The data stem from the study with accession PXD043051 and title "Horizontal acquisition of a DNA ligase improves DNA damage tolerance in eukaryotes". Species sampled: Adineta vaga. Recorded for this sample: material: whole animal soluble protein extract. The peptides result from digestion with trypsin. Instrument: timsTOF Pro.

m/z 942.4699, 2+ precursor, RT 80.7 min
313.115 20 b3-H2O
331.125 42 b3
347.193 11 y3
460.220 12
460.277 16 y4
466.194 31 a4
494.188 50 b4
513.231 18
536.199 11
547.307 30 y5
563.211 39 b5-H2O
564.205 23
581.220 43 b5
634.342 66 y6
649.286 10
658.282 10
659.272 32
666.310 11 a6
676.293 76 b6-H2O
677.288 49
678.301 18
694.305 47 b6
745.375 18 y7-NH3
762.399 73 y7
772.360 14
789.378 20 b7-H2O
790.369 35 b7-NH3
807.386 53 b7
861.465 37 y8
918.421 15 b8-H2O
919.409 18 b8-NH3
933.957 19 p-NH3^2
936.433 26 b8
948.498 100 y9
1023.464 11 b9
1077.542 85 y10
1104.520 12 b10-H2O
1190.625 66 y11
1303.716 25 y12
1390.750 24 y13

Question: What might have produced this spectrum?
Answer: DTNYSLLESVQSSLEAK
Confidence: confident, 99%
Alternative assignments: -

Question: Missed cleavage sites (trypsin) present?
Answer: Missed sites: 0.

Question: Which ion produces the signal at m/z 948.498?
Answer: Assignment for m/z 948.498: y9, i.e. the last 9 residues (SVQSSLEAK), charge 1+.